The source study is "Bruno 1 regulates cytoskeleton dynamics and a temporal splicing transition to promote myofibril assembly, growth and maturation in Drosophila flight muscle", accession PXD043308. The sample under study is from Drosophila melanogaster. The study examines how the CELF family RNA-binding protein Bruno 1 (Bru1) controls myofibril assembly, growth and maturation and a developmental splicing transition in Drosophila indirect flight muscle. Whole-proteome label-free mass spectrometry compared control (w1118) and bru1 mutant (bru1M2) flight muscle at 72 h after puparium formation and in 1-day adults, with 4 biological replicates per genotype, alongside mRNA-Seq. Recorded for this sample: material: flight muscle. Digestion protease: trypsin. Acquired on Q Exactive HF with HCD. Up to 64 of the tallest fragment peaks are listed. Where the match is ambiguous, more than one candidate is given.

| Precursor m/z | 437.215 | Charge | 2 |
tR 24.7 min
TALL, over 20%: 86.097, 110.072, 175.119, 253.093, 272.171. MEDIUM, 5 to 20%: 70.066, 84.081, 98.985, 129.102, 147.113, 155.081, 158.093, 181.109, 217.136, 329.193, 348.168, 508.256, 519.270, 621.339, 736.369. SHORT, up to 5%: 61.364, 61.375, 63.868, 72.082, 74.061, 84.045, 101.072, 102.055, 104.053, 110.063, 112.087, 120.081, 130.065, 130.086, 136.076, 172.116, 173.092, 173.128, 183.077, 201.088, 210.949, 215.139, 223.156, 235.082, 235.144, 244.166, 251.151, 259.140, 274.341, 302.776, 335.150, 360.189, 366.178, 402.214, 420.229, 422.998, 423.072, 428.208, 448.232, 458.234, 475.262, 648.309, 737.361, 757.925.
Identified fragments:
y1 +R 175.119
y4 +MTT 508.256
y5 +L 621.339
y6 +D 736.369
b2 +HD 253.093
b3 +L 366.178
y1-NH3 158.093
y2-NH3 259.140
y3-NH3 360.189
b2-H2O 235.082
b3-H2O 348.168
precursor-H2O^2+ 428.208
Imm-T 74.061
Imm-L/I 86.097
Imm-M 104.053
Imm-H 110.072
Imm-R-NH3 112.087
Best candidate: HDLMTTR
Match probability: 98%
Modified residues: none
Elemental formula: C35H60N12O12S
Calculated monoisotopic mass: 872.4174 Da
Cleavages seen: 4 of 6
Protein: Transport and Golgi organization protein 1 (Tango1, Q9VMA7)
Residues: 849-855
Residues the ladder does not order: M4-T6